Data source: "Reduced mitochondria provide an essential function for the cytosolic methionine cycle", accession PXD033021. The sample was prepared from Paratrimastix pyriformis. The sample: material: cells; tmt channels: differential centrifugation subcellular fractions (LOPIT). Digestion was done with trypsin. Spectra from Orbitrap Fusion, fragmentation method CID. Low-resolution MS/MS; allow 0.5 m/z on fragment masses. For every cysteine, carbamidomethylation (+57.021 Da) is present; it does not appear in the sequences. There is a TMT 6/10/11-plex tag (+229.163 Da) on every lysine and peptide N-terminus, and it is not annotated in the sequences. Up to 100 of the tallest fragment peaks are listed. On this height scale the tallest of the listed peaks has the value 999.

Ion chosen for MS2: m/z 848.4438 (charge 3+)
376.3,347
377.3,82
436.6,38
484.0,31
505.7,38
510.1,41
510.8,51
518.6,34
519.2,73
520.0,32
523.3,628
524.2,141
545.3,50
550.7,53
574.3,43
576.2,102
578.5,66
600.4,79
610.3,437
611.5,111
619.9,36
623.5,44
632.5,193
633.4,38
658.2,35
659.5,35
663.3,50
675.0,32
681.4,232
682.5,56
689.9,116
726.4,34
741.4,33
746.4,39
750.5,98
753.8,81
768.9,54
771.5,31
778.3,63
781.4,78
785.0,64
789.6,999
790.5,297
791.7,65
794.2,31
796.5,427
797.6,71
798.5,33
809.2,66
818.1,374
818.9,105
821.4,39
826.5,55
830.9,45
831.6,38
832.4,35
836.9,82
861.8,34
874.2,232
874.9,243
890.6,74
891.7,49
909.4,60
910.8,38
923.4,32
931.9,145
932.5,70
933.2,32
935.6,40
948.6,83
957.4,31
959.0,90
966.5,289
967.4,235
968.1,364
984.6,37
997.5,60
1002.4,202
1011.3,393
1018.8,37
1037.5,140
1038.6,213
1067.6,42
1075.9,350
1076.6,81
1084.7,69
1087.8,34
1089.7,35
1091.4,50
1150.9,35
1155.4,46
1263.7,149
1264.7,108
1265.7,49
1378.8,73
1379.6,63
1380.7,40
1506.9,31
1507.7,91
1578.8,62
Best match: ADELMTM(+15.99)LLDQAGLDASFK
Confidence in the match: 60%
Lower-ranked matches: ADELM(+15.99)TMLLDQAGLDASFK, 40%
From protein: Apoptosis inhibitory 5 (PAPYR_4400, A0ABQ8UMG6) | Location: 243-261 | Protein's organism: Paratrimastix pyriformis | Neutral mass: 2542.310 Da
Matched peaks under the best match: y1 (376.3), y1 isotope (377.3), y2 (523.3), y2 isotope (524.2), b3 (545.3), y3 (610.3), b9++ (632.5), b4 (658.2), y4 (681.4), y4 isotope (682.5), b10++ (689.9), b11++ or y12++ (753.8), b5-H2O (771.5), b12++ or b5 (789.6), y5 (796.5), y5 isotope (797.6), b13++ (818.1), b14++ (874.9), b6 (890.6), b6 isotope (891.7), y6 (909.4), b15++ (931.9), y7-H2O (948.6), b16-H2O++ or b16-NH3++ (959.0), y7 (966.5), b17++ (1011.3), b7 or y8 (1037.5), b18-H2O++ (1075.9), b9 (1263.7), b9 isotope (1264.7), b10 (1378.8), b10 isotope (1379.6)